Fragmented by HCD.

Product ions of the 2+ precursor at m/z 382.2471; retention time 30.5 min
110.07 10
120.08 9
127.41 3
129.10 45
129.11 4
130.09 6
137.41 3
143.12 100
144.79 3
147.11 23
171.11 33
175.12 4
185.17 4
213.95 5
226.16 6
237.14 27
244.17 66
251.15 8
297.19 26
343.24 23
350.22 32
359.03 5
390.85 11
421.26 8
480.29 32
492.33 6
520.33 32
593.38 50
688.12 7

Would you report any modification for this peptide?
The answer is no.

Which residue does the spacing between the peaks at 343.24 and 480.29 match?
Difference 137.05, in line with histidine (H) (residue mass 137.06).

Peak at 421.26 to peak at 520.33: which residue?
They sit 99.07 apart, and that matches valine (V) (residue mass 99.07).

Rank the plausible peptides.
GLIHVPK
Chance of being right: 0.99
Runners-up: none in contention

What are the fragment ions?
imm H (110.07); y1-H2O (129.10); y1-NH3 (130.09); a2 (143.12); y1 (147.11); b2 (171.11); y2-H2O (226.16); internal HV (237.14); y2 (244.17); internal IH (251.15); y5²⁺ (297.19); y3 (343.24); internal IHV (350.22); b4 (421.26); y4 (480.29); a5 (492.33); b5 (520.33); y5 (593.38)